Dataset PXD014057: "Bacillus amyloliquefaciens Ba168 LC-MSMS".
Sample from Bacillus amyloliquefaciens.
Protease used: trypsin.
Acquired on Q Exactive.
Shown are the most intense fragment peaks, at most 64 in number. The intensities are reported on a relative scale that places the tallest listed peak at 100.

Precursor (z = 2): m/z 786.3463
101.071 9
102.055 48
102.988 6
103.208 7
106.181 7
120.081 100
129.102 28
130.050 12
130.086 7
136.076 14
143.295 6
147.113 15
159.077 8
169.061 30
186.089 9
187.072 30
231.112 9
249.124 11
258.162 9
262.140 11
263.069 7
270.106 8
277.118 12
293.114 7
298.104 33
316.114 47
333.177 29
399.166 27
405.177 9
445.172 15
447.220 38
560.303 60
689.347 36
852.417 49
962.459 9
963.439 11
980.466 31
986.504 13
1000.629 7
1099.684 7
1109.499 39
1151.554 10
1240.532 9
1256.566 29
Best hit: EGEFEQYELNADK (confidence 99%)
Formula: C68H98N16O27 | Monoisotopic mass: 1570.6787 Da | Mass error: -0.4 ppm | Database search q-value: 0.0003
Annotated peaks: imm Q (101.07), a1 (102.06), imm F (120.08), y1-H2O (129.10), y1-NH3 (130.09), imm Y (136.08), y1 (147.11), a2 (159.08), b2-H2O (169.06), NA internal (186.09), b2 (187.07), EF-CO internal (249.12), y2 (262.14), EF internal (277.12), YE internal (293.11), b3-H2O (298.10), b3 (316.11), y3 (333.18), FEQ internal (405.18), b4-H2O (445.17), y4 (447.22), y5 (560.30), y6 (689.35), y7 (852.42), y8-H2O (962.46), y8-NH3 (963.44), y8 (980.47), y9 (1109.50)